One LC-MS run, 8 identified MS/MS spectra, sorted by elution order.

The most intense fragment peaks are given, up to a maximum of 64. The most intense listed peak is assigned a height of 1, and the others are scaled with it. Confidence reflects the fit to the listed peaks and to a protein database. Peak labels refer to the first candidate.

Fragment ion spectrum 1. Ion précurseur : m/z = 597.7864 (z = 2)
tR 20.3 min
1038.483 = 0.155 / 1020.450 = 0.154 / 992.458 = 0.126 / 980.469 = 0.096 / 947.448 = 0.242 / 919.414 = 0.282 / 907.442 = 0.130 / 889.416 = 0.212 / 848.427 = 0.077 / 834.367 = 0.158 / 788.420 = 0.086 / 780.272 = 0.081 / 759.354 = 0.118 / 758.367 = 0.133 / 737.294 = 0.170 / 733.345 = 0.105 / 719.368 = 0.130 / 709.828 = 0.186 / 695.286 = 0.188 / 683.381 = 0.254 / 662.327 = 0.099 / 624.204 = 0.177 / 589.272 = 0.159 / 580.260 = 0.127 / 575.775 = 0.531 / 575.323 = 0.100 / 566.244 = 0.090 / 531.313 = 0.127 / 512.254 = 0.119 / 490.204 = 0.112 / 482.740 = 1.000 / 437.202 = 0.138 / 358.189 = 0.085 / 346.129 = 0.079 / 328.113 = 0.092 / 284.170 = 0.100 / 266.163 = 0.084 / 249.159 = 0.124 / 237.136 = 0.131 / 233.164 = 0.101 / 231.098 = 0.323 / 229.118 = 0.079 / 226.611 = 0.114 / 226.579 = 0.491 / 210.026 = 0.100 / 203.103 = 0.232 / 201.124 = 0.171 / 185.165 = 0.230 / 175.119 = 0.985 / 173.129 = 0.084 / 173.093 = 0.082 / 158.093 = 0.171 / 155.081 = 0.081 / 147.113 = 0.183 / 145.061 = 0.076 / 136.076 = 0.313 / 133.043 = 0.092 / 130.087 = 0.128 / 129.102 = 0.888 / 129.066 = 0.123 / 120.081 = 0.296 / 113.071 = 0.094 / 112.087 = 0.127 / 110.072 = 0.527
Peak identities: 175.119 [y1], 437.202 [y3], 566.244 [y4], 695.286 [y5], 482.740 [y7^2], 231.098 [b2], 758.367 [b6], 889.416 [b7], 1020.450 [b8], 158.093 [y1-NH3], 834.367 [y6-NH3], 947.448 [y7-NH3], 203.103 [a2], 992.458 [a8], 589.272 [prec-NH3^2], 112.087 [immonium R-NH3]
Likeliest peptide: TELREEMMR (confidence 99%)

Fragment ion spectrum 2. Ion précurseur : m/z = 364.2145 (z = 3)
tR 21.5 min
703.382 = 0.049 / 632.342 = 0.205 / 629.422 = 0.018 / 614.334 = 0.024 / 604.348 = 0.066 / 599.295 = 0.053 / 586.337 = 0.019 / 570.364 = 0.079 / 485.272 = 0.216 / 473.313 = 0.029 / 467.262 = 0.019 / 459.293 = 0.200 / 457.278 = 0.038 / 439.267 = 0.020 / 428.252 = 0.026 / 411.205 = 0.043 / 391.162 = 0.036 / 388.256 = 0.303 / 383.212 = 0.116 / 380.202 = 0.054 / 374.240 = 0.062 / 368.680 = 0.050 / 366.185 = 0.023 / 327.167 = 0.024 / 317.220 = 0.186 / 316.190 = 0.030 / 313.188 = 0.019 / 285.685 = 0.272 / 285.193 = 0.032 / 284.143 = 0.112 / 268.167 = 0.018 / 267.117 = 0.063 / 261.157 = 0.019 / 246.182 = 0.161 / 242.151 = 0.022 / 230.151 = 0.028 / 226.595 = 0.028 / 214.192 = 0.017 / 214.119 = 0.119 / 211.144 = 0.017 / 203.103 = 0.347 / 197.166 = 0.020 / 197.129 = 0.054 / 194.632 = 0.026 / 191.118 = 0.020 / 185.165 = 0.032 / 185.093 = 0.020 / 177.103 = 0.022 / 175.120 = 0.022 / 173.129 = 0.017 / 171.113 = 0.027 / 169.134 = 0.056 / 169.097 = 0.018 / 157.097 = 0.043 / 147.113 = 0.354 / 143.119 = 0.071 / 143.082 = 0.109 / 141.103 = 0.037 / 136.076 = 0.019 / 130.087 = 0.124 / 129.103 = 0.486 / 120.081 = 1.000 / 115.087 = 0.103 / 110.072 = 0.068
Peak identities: 147.113 [y1], 246.182 [y2], 317.220 [y3], 388.256 [y4], 194.632 [y4^2], 459.293 [y5], 230.151 [y5^2], 428.252 [b4], 485.272 [b5], 632.342 [b6], 703.382 [b7], 129.103 [y1-H2O], 130.087 [y1-NH3], 467.262 [b5-H2O], 614.334 [b6-H2O], 214.192 [a2], 457.278 [a5], 604.348 [a6], 115.087 [internal-AA-CO], 143.082 [internal-AA], 143.119 [internal-AV-CO], 171.113 [internal-AV], 214.119 [internal-AAA], 242.151 [internal-AAV], 313.188 [internal-AAAV], 391.162 [internal-EGGF], 120.081 [immonium F]
Likeliest peptide: KLEGGFAAAVK (confidence 99%)

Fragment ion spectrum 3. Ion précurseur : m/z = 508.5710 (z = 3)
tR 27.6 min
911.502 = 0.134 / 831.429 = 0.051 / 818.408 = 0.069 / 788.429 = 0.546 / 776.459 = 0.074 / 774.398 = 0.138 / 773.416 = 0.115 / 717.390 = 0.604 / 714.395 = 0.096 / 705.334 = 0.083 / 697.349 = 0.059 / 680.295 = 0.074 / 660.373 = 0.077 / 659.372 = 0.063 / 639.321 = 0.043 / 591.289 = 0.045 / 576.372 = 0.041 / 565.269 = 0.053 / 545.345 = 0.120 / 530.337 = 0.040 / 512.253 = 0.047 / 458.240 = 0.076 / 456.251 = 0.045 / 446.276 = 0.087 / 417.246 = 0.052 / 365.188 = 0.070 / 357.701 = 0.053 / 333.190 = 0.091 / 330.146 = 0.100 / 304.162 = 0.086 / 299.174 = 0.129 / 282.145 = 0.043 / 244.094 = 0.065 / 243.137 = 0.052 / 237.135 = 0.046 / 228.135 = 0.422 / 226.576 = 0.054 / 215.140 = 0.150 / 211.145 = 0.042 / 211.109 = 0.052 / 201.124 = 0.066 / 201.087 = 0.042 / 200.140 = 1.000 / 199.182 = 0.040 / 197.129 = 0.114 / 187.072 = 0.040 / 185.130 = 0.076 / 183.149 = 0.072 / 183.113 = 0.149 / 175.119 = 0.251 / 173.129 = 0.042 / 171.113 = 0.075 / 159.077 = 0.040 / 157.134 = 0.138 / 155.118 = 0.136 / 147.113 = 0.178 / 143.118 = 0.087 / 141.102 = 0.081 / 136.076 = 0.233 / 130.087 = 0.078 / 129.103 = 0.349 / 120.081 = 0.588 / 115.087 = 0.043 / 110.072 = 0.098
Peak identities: 147.113 [y1], 565.269 [y5], 680.295 [y6], 237.135 [b2], 365.188 [b3], 512.253 [b4], 697.349 [b7], 129.103 [y1-H2O], 130.087 [y1-NH3], 110.072 [immonium H], 120.081 [immonium F]
Likeliest peptide: VHQFAGGFDAESMK (confidence 99%)
Probable co-eluting peptide: NLAGDVIGTR, 2+, precursor 508.28. Ions: 175.119 [y1], 228.135 [b2], 299.174 [b3], 333.190 [y3], 446.276 [y4], 545.345 [y5], 660.373 [y6], 717.390 [y7], 788.429 [y8]

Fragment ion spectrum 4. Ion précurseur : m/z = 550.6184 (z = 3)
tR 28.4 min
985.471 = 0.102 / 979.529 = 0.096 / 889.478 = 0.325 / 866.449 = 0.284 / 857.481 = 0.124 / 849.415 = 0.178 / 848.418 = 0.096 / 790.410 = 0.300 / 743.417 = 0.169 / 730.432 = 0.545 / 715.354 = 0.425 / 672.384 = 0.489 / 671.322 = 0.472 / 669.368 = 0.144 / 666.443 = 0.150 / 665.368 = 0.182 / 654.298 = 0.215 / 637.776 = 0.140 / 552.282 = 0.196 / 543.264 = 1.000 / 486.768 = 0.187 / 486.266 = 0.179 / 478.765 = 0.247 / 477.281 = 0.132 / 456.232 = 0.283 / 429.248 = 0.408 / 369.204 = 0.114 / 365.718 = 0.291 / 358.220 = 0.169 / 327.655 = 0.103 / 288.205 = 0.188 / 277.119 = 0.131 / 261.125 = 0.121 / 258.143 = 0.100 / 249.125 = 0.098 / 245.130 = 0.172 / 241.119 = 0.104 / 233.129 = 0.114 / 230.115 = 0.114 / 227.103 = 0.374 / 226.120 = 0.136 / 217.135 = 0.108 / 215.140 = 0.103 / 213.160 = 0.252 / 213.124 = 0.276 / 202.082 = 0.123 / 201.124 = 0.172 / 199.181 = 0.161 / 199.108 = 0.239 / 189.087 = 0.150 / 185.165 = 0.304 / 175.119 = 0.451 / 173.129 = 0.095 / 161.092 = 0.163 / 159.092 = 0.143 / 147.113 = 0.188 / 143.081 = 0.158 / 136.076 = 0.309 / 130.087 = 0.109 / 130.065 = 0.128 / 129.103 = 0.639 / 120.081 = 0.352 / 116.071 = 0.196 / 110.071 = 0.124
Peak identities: 175.119 [y1], 369.204 [y3], 456.232 [y4], 543.264 [y5], 671.322 [y6], 985.471 [y9], 552.282 [b4], 665.368 [b5], 866.449 [b7], 979.529 [b8], 654.298 [y6-NH3], 327.655 [y6-NH3^2], 849.415 [b7-NH3], 110.071 [immonium H], 120.081 [immonium F]
Likeliest peptide: KFEFISNLQSSGHR (confidence 98%)

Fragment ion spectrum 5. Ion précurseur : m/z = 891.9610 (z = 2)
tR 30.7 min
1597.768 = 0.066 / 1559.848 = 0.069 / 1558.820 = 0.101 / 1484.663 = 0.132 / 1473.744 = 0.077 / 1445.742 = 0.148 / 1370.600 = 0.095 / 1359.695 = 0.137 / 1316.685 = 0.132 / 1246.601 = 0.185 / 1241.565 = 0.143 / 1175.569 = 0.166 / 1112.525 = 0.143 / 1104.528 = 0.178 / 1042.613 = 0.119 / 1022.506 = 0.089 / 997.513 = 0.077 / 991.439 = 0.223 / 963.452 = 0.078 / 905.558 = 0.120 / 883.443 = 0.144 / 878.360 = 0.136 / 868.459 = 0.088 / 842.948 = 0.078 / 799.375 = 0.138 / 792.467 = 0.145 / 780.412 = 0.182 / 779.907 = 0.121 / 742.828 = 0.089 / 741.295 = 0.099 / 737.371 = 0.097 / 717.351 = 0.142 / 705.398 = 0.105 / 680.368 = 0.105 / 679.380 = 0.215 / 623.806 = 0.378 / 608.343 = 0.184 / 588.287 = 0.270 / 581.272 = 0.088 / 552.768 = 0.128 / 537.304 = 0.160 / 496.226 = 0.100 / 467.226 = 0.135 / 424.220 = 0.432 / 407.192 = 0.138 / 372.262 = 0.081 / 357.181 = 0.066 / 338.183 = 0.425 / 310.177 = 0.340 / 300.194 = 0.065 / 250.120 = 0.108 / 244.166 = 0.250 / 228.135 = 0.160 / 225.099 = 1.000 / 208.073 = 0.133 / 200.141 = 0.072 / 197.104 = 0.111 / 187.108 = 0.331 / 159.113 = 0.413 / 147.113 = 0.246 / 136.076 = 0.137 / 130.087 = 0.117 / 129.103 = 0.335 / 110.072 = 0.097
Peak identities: 147.113 [y1], 310.177 [y2], 424.220 [y3], 537.304 [y4], 608.343 [y5], 679.380 [y6], 792.467 [y7], 905.558 [y8], 1042.613 [y9], 1316.685 [y11], 1558.820 [y13], 779.907 [y13^2], 225.099 [b2], 338.183 [b3], 467.226 [b4], 581.272 [b5], 741.295 [b6], 878.360 [b7], 991.439 [b8], 496.226 [b8^2], 1104.528 [b9], 552.768 [b9^2], 1175.569 [b10], 588.287 [b10^2], 1246.601 [b11], 623.806 [b11^2], 1359.695 [b12], 1473.744 [b13], 737.371 [b13^2], 129.103 [y1-H2O], 130.087 [y1-NH3], 407.192 [y3-NH3], 197.104 [a2], 963.452 [a8], 1445.742 [a13], 883.443 [prec-NH3^2], 200.141 [internal-IN-CO], 228.135 [internal-IN], 357.181 [internal-LEN], 110.072 [immonium H], 136.076 [immonium Y], 780.412 [y13^2 isotope]
Likeliest peptide: SHLENC[Carbamidomethyl]HLLAAINYK (confidence 99%)
Probable co-eluting peptide: SVLNEEDEYGFEKPK, 2+, precursor 892.42. Ions: 187.108 [b2], 244.166 [y2], 300.194 [b3], 372.262 [y3], 705.398 [y6], 868.459 [y7], 1112.525 [y9], 1241.565 [y10], 1484.663 [y12]

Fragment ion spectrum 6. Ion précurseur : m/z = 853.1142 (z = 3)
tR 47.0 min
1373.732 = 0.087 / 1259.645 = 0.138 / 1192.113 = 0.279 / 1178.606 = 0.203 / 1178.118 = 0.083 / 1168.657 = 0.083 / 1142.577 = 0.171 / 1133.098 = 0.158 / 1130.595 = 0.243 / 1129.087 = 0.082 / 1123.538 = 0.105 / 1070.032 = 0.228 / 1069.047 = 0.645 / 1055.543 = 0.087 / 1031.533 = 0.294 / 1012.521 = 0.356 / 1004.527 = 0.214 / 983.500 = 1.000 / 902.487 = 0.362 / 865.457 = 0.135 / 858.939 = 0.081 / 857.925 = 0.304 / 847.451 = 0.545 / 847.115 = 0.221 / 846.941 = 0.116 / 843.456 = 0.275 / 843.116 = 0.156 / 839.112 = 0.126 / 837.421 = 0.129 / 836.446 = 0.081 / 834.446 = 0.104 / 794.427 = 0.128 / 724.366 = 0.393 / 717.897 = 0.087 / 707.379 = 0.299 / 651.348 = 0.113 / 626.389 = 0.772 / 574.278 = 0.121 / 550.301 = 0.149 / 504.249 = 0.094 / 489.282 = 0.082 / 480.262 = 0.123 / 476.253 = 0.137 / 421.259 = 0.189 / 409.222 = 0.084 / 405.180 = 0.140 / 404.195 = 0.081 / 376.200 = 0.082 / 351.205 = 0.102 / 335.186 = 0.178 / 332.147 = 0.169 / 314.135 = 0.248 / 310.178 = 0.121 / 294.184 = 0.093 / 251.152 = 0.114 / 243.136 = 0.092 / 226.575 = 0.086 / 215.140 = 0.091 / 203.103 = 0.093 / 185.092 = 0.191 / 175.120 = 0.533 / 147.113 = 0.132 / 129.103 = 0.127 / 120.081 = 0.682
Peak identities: 175.120 [y1], 421.259 [y3], 550.301 [y4], 865.457 [y7], 1123.538 [y9], 857.925 [y15^2], 404.195 [b5], 717.897 [b15^2], 846.941 [b17^2], 1004.527 [b20^2], 1069.047 [b21^2], 1142.577 [b22^2], 1192.113 [b23^2], 983.500 [y17-H2O^2], 1012.521 [y18-NH3^2], 1133.098 [y21-NH3^2], 376.200 [a5], 847.115 [prec-H2O^3], 847.451 [prec-NH3^3], 185.092 [internal-PS], 120.081 [immonium F]
Likeliest peptide: AGFGALGIRPSPPGREESVEEFVR (confidence 90%)

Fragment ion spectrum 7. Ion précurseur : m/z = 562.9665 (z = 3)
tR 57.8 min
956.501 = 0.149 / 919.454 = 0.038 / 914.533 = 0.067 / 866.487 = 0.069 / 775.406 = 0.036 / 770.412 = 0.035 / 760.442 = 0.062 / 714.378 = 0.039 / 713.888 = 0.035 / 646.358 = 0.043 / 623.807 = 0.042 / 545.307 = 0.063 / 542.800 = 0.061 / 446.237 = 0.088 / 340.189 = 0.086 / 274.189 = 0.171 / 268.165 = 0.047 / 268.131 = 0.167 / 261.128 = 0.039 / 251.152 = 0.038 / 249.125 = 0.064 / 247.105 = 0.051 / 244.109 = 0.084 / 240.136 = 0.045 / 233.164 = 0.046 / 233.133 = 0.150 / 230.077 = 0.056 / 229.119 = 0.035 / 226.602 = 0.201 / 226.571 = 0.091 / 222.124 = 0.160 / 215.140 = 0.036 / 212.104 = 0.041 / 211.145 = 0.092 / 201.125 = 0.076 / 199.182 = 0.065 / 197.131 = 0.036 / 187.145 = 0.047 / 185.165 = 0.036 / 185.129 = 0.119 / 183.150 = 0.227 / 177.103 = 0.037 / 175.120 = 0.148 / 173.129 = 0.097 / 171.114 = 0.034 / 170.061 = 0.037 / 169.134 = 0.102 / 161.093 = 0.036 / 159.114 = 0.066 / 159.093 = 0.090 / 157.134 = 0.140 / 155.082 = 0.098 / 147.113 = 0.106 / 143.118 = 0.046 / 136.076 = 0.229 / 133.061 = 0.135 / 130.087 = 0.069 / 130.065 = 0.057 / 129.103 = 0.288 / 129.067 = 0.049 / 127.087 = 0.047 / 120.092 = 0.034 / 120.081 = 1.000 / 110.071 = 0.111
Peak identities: 175.120 [y1], 274.189 [y2], 446.237 [y4], 545.307 [y5], 646.358 [y6], 775.406 [y7], 919.454 [y9], 185.129 [b2], 157.134 [a2]
Likeliest peptide: ALMPIEISGETVGDVR (confidence 90%)

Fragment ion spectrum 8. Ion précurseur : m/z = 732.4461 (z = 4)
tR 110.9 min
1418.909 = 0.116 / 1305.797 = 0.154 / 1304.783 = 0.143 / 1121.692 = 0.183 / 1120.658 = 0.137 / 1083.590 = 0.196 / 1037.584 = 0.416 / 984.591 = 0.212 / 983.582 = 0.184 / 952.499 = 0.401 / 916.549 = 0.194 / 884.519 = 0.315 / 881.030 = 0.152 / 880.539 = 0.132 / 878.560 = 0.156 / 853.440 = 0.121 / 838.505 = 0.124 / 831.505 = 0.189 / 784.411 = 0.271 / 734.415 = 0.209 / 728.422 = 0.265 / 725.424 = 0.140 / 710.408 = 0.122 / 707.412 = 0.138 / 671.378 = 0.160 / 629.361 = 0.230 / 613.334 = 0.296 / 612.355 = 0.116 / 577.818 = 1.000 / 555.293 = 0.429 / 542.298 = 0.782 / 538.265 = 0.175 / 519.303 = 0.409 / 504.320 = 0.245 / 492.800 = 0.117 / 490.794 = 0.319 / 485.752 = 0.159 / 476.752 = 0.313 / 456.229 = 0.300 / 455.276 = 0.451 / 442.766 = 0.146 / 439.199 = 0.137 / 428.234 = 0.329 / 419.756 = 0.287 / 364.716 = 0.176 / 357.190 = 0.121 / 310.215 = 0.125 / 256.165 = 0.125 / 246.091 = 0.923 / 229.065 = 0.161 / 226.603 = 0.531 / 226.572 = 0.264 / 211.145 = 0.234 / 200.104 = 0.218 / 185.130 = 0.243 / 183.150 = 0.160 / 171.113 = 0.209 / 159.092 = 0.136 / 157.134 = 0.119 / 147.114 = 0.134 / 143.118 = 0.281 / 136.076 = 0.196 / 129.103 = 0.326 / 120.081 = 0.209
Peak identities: 147.114 [y1], 504.320 [y4], 878.560 [y7], 1120.658 [y9], 1304.783 [y11], 880.539 [y15^2], 629.361 [b6], 728.422 [b7], 364.716 [b7^2], 884.519 [b9], 442.766 [b9^2], 983.582 [b10], 129.103 [y1-H2O], 710.408 [b7-H2O], 1305.797 [b14-H2O], 838.505 [b17-H2O^2], 120.081 [immonium F], 159.092 [immonium W], 984.591 [b10 isotope]
Likeliest peptide: KQTATVVVGVLAVGWLAIELVFKPLFK (confidence 90%)

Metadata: Organism of origin: Arabidopsis thaliana. The study asks how state transitions affect thylakoid protein turnover in Arabidopsis. In vivo 15N labelling was used to measure turnover rates in wild type Col-0 and in stn7-1 and tap38-1 knockout mutants, which are locked in State I and State II respectively. Only two wild-type runs, at labelling time points T0 and T1, are present here. Conditions of this sample: strain: Col-0; genotype: wild type; treatment: 15N metabolic labelling. The enzyme used for digestion was trypsin. The peptide ions were fragmented by HCD; the mass spectrometer was Orbitrap Exploris 240.